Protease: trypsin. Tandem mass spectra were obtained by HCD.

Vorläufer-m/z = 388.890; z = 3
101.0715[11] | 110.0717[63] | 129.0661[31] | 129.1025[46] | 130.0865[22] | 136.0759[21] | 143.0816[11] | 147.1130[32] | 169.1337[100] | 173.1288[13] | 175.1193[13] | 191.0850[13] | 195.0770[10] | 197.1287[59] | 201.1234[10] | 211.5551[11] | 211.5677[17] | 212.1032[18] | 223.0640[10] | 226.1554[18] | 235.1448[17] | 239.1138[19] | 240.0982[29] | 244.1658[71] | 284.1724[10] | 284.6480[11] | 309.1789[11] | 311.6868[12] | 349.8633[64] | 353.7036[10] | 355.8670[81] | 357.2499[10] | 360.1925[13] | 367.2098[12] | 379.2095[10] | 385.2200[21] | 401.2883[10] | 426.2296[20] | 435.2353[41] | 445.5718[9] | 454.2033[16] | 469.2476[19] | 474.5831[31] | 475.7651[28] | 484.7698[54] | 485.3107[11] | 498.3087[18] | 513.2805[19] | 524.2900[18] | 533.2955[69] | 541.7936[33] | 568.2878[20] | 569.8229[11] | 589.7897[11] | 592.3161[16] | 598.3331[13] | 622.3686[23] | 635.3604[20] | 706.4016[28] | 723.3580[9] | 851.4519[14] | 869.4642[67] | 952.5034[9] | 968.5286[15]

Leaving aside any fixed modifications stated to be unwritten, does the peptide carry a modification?
None to report.

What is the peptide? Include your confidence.
VPVYAHITHK, 99%

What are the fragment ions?
147.1130 (y1); 284.1724 (y2); 385.2200 (y3); 498.3087 (y4); 635.3604 (y5); 706.4016 (y6); 353.7036 (y6++); 869.4642 (y7); 435.2353 (y7++); 968.5286 (y8); 484.7698 (y8++); 533.2955 (y9++); 355.8670 (y9+++); 197.1287 (b2); 129.1025 (y1-H2O); 130.0865 (y1-NH3); 367.2098 (y3-H2O); 309.1789 (y5-H2O++); 851.4519 (y7-H2O); 426.2296 (y7-H2O++); 475.7651 (y8-H2O++); 524.2900 (y9-H2O++); 169.1337 (a2); 239.1138 (internal TH); 360.1925 (internal PVY); 568.2878 (internal PVYAH); 110.0717 (imm H); 136.0759 (imm Y)